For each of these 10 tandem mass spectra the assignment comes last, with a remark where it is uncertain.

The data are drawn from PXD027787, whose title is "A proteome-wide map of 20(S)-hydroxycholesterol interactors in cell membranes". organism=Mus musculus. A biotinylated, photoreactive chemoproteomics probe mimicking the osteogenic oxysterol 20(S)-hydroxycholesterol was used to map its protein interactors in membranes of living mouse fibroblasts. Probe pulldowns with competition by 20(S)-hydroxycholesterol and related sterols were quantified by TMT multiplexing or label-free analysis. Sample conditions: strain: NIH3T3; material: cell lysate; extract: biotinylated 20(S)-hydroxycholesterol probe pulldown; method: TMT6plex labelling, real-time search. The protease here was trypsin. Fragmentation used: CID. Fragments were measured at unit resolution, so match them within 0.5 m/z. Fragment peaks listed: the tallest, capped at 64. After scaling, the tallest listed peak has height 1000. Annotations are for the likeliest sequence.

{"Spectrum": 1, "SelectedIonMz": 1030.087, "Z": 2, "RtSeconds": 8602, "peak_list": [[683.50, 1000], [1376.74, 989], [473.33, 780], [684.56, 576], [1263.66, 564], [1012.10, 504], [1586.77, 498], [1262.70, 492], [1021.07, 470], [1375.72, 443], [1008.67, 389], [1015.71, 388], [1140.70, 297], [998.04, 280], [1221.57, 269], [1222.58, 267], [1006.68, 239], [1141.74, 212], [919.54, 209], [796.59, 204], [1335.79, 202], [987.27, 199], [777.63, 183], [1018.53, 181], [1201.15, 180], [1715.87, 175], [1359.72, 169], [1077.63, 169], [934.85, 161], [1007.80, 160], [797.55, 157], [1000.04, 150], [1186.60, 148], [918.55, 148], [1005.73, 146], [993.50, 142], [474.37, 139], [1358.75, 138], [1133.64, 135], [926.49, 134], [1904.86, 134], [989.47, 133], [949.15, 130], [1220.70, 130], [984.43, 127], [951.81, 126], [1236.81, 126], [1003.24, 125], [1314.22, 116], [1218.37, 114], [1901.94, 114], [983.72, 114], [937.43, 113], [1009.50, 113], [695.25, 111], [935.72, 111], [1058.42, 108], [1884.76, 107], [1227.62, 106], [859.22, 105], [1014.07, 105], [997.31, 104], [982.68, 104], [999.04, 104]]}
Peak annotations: [(473.33, "y2 +PK[TMT6plex]"), (683.50, "y4 +PL"), (796.59, "y5 +I"), (982.68, "y7 +GE"), (1140.70, "y9 +SA"), (918.55, "b6"), (1133.64, "b9 +SAG"), (1262.70, "b10 +E"), (1375.72, "b11 +I"), (1358.75, "b11-17"), (1021.07, "precursor-18^2"), (474.37, "y2+i"), (684.56, "y4+i"), (1141.74, "y9+i")]
ID: [TMT6plex]-NPNSYLSAGEIPLPK[TMT6plex] at M+1 (prob. 95%)
Calculated mass: 2057.1563 Da | Source protein: Protein GPR107 (Gpr107, Q8BUV8) | Residues: 249-263

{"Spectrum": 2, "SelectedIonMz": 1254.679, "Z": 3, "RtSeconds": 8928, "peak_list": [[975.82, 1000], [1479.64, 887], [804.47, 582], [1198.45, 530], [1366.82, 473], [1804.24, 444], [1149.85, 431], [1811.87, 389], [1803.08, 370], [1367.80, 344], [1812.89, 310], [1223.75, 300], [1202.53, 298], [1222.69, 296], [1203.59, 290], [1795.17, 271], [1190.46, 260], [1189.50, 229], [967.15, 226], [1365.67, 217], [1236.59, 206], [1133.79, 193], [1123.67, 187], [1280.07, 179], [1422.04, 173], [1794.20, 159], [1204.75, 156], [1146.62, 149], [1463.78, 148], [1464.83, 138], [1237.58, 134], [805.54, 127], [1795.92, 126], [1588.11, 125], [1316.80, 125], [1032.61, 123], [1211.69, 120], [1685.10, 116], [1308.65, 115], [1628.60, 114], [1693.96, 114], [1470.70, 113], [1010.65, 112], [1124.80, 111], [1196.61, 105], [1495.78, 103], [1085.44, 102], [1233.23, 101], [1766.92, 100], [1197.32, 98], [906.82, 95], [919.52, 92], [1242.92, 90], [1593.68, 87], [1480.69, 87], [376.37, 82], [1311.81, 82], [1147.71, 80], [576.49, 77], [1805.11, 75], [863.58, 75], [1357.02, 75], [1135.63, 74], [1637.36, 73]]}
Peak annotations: [(376.37, "y1 +K[TMT6plex]"), (576.49, "y3 +SL"), (804.47, "y5 +NN"), (919.52, "y6 +D"), (1032.61, "y7 +L"), (1146.62, "y8 +N"), (1316.80, "y10 +LG"), (1463.78, "y11 +F"), (975.82, "y13^2 +K[TMT6plex]E"), (1133.79, "y17^2"), (1198.45, "y18^2 +E"), (1588.11, "y24^2"), (863.58, "b3 +[TMT6plex]-K[TMT6plex]FE"), (1010.65, "b4 +F"), (1123.67, "b5 +I"), (906.82, "b12^2"), (1085.44, "b13^2 +K[TMT6plex]"), (1149.85, "b14^2 +E"), (1223.75, "b15^2 +F"), (1280.07, "b16^2 +L"), (1308.65, "b17^2 +G"), (1365.67, "b18^2 +N"), (1479.64, "b20^2 +LD"), (1593.68, "b22^2 +NN"), (1637.36, "b23^2 +S"), (1693.96, "b24^2 +L"), (1685.10, "b24-18^2"), (805.54, "y5+i"), (1124.80, "b5+i"), (1147.71, "y8+i"), (1464.83, "y11+i")]
ID: [TMT6plex]-K[TMT6plex]FEFIQ[Deamidated]DESGGDK[TMT6plex]EFLGNLDNNSLK[TMT6plex] (prob. 75%); or [TMT6plex]-K[TMT6plex]FEFIQDESGGDK[TMT6plex]EFLGNLDNNSLK[TMT6plex] at M+1 (prob. 10%); or other (prob. 15%)
The extra dalton could be deamidation or an isotope peak.
Source protein: Lactadherin (Mfge8, P21956) | Residues: 246-270

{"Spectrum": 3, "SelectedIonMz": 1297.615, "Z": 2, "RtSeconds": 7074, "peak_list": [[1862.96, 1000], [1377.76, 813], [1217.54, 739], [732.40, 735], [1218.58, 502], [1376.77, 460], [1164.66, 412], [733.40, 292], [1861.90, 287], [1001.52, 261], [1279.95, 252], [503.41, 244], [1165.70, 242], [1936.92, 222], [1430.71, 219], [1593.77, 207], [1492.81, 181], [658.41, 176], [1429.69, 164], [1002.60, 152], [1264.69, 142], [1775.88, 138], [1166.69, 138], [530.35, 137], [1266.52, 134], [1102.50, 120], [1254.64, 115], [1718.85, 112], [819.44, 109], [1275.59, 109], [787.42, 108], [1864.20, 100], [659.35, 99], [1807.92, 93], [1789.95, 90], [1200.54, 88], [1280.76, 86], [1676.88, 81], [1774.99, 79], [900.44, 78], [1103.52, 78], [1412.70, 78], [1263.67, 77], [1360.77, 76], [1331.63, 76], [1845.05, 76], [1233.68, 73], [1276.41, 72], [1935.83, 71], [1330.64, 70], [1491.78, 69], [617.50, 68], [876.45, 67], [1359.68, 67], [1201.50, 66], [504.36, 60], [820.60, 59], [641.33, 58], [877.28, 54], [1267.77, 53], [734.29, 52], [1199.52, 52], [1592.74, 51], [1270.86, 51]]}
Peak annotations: [(530.35, "y5"), (658.41, "y6 +Q"), (787.42, "y7 +E"), (900.44, "y8 +I"), (1001.52, "y9 +T"), (1164.66, "y10 +Y"), (1263.67, "y11 +V"), (1376.77, "y12 +L"), (1491.78, "y13 +D"), (1774.99, "y16 +GPE"), (1861.90, "y17 +S"), (503.41, "b3 +[TMT6plex]-GTD"), (617.50, "b4 +N"), (732.40, "b5 +D"), (819.44, "b6 +S"), (876.45, "b7 +G"), (1102.50, "b9 +PE"), (1217.54, "b10 +D"), (1330.64, "b11 +L"), (1429.69, "b12 +V"), (1592.74, "b13 +Y"), (1935.83, "b16 +TIE"), (641.33, "y6-17"), (1359.68, "y12-17"), (1845.05, "y17-17"), (1199.52, "b10-18"), (1200.54, "b10-17"), (1412.70, "b12-17"), (1676.88, "b14-17"), (1789.95, "b15-17"), (504.36, "b3+i"), (659.35, "y6+i"), (733.40, "b5+i"), (820.60, "b6+i"), (1002.60, "y9+i"), (1165.70, "y10+i"), (1201.50, "b10-17+i"), (1218.58, "b10+i")]
ID: [TMT6plex]-GTDNDSGPEDLVYTIEQPSNGR at M+1 (prob. 99%)
Calculated mass: 2592.2143 Da | Source protein: Chondroitin sulfate proteoglycan 4 (Cspg4, Q8VHY0) | Residues: 1504-1525

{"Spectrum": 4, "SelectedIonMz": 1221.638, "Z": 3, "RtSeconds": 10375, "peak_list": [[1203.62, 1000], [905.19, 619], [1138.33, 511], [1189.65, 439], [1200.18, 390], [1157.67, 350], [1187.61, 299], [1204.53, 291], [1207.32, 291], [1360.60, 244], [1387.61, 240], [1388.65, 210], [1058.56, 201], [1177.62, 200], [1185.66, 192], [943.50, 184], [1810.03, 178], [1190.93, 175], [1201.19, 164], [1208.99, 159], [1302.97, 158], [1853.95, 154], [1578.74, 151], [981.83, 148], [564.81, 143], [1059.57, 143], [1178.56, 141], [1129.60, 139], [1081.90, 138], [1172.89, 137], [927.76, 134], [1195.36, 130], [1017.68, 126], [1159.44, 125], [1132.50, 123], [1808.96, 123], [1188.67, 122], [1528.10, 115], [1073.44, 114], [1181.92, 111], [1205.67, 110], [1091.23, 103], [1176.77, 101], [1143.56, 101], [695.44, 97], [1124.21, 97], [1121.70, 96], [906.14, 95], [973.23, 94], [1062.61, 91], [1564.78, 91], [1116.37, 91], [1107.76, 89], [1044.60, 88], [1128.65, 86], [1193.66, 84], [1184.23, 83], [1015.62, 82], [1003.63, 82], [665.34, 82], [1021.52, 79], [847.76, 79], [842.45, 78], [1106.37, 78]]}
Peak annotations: [(695.44, "y4"), (842.45, "y5 +F"), (943.50, "y6 +T"), (1058.56, "y7 +D"), (1187.61, "y8 +E"), (1387.61, "y10 +SL"), (1853.95, "y14"), (927.76, "y14^2"), (1128.65, "b6"), (564.81, "b6^2"), (1564.78, "b9 +YLC[Carbamidomethyl]"), (847.76, "b10^2 +E"), (1808.96, "b11 +D"), (905.19, "b11^2"), (1017.68, "b13^2 +PQ"), (1081.90, "b14^2 +Q"), (1138.33, "b15^2 +L"), (1181.92, "b16^2 +S"), (1302.97, "b18^2 +LE"), (1528.10, "b22^2"), (1578.74, "b23^2 +T"), (1360.60, "y21^2 or b19^2"), (1059.57, "y7+i"), (1188.67, "y8+i"), (1388.65, "y10+i")]
ID: [TMT6plex]-K[TMT6plex]LELADYLC[Carbamidomethyl]EDPQQLSLEDTFSTMK[TMT6plex] at M+1 (prob. 98%)
Calculated mass: 3660.8875 Da | Source protein: Inverted formin-2 (Inf2, Q0GNC1) | Residues: 923-947

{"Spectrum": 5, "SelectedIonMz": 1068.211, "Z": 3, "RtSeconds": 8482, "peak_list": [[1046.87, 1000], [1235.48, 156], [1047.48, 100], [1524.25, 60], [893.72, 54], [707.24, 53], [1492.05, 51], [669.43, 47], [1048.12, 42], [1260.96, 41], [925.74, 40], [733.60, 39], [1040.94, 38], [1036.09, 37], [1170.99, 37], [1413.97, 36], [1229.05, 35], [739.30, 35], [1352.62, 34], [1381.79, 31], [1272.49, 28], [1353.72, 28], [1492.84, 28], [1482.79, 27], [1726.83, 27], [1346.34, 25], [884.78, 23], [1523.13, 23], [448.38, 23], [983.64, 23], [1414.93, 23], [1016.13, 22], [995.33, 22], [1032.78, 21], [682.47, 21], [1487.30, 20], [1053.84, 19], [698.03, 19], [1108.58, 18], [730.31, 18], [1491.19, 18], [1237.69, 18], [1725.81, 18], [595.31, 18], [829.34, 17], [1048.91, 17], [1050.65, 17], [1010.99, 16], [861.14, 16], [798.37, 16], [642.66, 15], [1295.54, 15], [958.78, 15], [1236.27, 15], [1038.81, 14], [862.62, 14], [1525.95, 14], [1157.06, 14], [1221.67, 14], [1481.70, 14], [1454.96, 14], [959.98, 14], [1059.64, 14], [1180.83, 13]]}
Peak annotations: [(733.60, "y4"), (925.74, "y11^2"), (1047.48, "y13^2 +ED"), (1260.96, "y17^2"), (448.38, "b2 +[TMT6plex]-FA"), (682.47, "b4 +FS"), (1352.62, "b10"), (1481.70, "b11 +E"), (1725.81, "b13 +ED"), (1235.48, "b17^2"), (1413.97, "b20^2 +PM[Oxidation]L"), (1353.72, "b10+i")]
ID: [TMT6plex]-FAFSPLSEEDEEDEQK[TMT6plex]EPM[Oxidation]LK[TMT6plex] at M+1 (prob. 95%)
Calculated mass: 3200.6044 Da | Source protein: Transmembrane protein 87A (Tmem87a, Q8BXN9) | Residues: 469-489

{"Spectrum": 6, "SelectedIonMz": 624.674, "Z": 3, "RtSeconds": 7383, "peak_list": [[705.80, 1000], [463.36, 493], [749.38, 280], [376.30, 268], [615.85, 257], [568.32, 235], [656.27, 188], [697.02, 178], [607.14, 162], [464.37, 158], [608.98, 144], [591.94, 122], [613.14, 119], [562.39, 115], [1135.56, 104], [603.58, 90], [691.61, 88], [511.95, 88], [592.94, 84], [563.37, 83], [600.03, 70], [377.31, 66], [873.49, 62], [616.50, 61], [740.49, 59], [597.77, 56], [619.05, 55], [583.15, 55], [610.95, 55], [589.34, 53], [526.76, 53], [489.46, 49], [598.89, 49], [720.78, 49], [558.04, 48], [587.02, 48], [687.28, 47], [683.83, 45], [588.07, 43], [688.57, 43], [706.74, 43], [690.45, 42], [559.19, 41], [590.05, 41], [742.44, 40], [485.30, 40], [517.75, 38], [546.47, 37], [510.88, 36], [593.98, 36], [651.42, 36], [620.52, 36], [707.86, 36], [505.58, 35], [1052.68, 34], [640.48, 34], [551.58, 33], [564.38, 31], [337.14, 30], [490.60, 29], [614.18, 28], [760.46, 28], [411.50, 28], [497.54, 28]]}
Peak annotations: [(376.30, "y1 +K[TMT6plex]"), (463.36, "y2 +S"), (562.39, "y3 +V"), (690.45, "y4 +Q"), (591.94, "b12^2"), (656.27, "b13^2 +Q"), (705.80, "b14^2 +V"), (377.31, "y1+i"), (464.37, "y2+i")]
ID: GGHVNLTMLGAMQVSK[TMT6plex] (prob. 45%); or other (prob. 55%)

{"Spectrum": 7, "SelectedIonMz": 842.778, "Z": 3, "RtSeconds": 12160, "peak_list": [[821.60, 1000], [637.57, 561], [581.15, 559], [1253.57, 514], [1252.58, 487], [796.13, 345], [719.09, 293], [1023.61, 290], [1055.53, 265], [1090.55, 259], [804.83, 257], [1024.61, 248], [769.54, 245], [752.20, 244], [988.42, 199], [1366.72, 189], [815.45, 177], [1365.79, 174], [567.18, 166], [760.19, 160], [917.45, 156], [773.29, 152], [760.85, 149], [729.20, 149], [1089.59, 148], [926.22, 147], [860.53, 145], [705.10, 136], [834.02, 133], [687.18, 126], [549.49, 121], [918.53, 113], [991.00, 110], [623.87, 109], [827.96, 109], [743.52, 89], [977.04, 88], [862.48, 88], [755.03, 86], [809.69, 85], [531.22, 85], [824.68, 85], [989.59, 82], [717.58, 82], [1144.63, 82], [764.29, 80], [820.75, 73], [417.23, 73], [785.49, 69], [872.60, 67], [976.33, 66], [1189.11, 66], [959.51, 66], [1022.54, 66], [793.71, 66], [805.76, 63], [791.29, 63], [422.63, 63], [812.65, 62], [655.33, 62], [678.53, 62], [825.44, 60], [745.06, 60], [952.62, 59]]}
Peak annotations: [(417.23, "y3 +IER"), (917.45, "y7"), (988.42, "y8 +A"), (1089.59, "y9 +T"), (1252.58, "y10 +Y"), (1365.79, "y11 +I"), (752.20, "y12^2 +H"), (860.53, "b6"), (1023.61, "b7 +Y"), (581.15, "b8^2 +H"), (637.57, "b9^2 +I"), (719.09, "b10^2 +Y"), (769.54, "b11^2 +T"), (804.83, "b12^2 +A"), (926.22, "b14^2 +LE"), (991.00, "b15^2 +E"), (1055.53, "b16^2 +E"), (796.13, "b12-18^2"), (918.53, "y7+i"), (989.59, "y8+i")]
ID: [TMT6plex]-LVM[Oxidation]ASLYHIYTALEEEIER at M+1 (prob. 99%)
Calculated mass: 2524.3086 Da | Source protein: Heme oxygenase 1 (Hmox1, P14901) | Residues: 49-67

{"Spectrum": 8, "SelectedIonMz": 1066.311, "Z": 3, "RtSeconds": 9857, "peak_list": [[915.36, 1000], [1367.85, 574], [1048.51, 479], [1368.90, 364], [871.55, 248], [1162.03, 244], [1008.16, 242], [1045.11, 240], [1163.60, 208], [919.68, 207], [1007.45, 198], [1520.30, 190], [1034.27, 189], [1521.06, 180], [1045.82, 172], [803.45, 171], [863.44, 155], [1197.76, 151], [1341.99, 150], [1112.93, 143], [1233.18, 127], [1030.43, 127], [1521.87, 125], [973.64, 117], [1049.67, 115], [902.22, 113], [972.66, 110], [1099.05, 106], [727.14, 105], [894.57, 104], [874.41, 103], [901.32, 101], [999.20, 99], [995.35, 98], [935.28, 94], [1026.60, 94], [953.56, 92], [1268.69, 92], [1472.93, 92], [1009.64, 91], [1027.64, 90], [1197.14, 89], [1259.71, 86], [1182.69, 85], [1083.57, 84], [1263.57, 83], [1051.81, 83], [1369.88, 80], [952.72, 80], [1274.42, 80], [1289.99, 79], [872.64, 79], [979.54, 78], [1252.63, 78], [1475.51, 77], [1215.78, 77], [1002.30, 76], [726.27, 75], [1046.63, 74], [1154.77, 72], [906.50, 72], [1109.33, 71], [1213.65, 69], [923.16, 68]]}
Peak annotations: [(871.55, "y6"), (972.66, "y7 +T"), (1367.85, "y11"), (919.68, "y13^2 +LK[TMT6plex]"), (1162.03, "y18^2"), (803.45, "b6"), (874.41, "b7 +A"), (915.36, "b14^2"), (999.20, "b16^2 +PA"), (1112.93, "b18^2 +QV"), (1182.69, "y9-17"), (872.64, "y6+i"), (1368.90, "y11+i")]
ID: [TMT6plex]-SAAC[Carbamidomethyl]LAAGNTLVLK[TMT6plex]PAQVTPLTALK[TMT6plex] at M+1 (prob. 70%); or [TMT6plex]-SAAC[Carbamidomethyl]LAAGN[Deamidated]TLVLK[TMT6plex]PAQVTPLTALK[TMT6plex] (prob. 20%); or [TMT6plex]-SAAC[Carbamidomethyl]LAAGNTLVLK[TMT6plex]PAQ[Deamidated]VTPLTALK[TMT6plex] (prob. 5%)
The extra dalton could be deamidation or an isotope peak.
Source protein: Mitochondrial 10-formyltetrahydrofolate dehydrogenase (Aldh1l2, Q8K009) | Residues: 605-629

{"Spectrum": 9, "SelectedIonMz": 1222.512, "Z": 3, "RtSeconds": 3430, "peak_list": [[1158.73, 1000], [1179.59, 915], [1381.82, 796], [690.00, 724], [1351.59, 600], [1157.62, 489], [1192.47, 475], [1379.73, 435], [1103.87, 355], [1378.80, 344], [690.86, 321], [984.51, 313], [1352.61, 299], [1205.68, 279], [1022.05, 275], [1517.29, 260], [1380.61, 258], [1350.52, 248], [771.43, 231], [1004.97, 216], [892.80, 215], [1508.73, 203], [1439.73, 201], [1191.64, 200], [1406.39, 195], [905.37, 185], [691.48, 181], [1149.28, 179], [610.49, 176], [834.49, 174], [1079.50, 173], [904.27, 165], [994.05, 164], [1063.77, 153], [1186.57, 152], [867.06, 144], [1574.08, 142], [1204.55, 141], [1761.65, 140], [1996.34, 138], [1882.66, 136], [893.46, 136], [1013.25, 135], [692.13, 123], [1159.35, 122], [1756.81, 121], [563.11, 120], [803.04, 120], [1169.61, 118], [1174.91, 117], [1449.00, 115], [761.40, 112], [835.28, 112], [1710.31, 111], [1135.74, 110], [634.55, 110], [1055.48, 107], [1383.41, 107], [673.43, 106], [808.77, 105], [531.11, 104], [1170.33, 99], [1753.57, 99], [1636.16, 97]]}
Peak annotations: [(673.43, "y3 +HC[Carbamidomethyl]K[TMT6plex]"), (1378.80, "y10"), (690.00, "y10^2"), (834.49, "y12^2 +C[Carbamidomethyl]E"), (1157.62, "y18^2"), (1574.08, "y26^2"), (904.27, "b6"), (1350.52, "b10"), (1508.73, "b12 +GT"), (771.43, "b5-18"), (1381.82, "b23-18^2"), (761.40, "a5")]
ID: [TMT6plex]-QC[Carbamidomethyl]DGVDNC[Carbamidomethyl]GDGTDEEDC[Carbamidomethyl]EPPTAQNPHC[Carbamidomethyl]K[TMT6plex] at M+2 (prob. 45%); or [TMT6plex]-Q[Deamidated]C[Carbamidomethyl]DGVDNC[Carbamidomethyl]GDGTDEEDC[Carbamidomethyl]EPPTAQNPHC[Carbamidomethyl]K[TMT6plex] at M+1 (prob. 25%); or other (prob. 30%)
The extra dalton could be deamidation or an isotope peak.

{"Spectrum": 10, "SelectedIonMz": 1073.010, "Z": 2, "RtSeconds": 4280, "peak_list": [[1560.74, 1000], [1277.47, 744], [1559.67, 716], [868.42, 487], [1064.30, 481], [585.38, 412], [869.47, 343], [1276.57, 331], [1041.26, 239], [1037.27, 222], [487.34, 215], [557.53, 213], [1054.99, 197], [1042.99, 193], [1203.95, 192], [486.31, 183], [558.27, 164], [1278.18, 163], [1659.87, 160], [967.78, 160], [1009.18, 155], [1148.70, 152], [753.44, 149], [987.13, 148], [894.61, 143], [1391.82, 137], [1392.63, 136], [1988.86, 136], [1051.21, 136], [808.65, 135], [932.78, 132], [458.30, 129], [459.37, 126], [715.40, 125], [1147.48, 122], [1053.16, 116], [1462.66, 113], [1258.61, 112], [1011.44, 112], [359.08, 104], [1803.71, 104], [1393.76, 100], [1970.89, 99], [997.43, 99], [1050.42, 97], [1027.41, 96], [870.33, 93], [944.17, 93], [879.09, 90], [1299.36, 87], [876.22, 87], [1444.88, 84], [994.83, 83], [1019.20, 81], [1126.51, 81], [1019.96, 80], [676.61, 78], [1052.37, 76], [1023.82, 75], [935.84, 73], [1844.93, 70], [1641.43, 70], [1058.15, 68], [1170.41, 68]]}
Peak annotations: [(715.40, "y6"), (1147.48, "y10"), (1276.57, "y11 +E"), (1462.66, "y13 +AD"), (1559.67, "y14 +P"), (486.31, "b3 +[TMT6plex]-AGQ"), (585.38, "b4 +V"), (753.44, "b6 +PA"), (868.42, "b7 +D"), (997.43, "b8 +E"), (1258.61, "y11-18"), (458.30, "a3"), (869.47, "b7+i")]
ID: [TMT6plex]-AGQVPADEQSGC[Carbamidomethyl]PAGWER at M+1 (prob. 95%)
Calculated mass: 2142.9956 Da | Source protein: Secretory phospholipase A2 receptor (Pla2r1, Q62028) | Residues: 506-523